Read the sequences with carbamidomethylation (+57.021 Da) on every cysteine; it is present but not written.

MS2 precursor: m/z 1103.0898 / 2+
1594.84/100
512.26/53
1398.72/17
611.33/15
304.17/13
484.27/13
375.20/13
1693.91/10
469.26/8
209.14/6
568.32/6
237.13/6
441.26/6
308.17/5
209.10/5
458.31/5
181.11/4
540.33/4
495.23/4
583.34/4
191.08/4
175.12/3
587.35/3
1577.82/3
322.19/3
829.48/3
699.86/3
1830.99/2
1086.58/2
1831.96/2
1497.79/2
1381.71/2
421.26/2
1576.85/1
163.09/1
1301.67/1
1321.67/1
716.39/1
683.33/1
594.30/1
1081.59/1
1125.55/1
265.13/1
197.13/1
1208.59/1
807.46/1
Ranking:
* (+43.01)-FIAHVPVPSQQEIEEALVR (0.99)
Modifications: carbamylation on the N-terminus
Explained intensity: 89%
Species: Homo sapiens
Precursor neutral mass: 2204.165 Da
Residues the ladder does not order: S9-Q10, Q11-E12, A16-V18
Annotated peaks:
1594.84/100 y14
512.26/53 b4
1398.72/17 y12
611.33/15 b5
304.17/13 b2
484.27/13 a4
375.20/13 b3
1693.91/10 y15
469.26/8 ?
209.14/6 int(HV-28)
568.32/6 ?
237.13/6 int(HV)
441.26/6 ?
308.17/5 int(AHV)
209.10/5 int(AH)
458.31/5 y4
181.11/4 int(AH-28)
540.33/4 ?
495.23/4 ?
583.34/4 a5
191.08/4 b1
175.12/3 y1
587.35/3 y5
1577.82/3 y14-17
322.19/3 int(IAH)
829.48/3 y7
699.86/3 y12(2+)
1830.99/2 y16
1086.58/2 y9
1831.96/2 ?
1497.79/2 y13
1381.71/2 y12-17
421.26/2 int(IAHV)
1576.85/1 y14-18
163.09/1 a1
1301.67/1 y11
1321.67/1 ?
716.39/1 y6
683.33/1 int(PSQQEI)
594.30/1 ?
1081.59/1 ?
1125.55/1 ?
265.13/1 ?
197.13/1 int(VP)
1208.59/1 ?
807.46/1 b7

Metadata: The sample is from Homo sapiens. Proteins were cut into peptides with trypsin. Peptides were fragmented with HCD.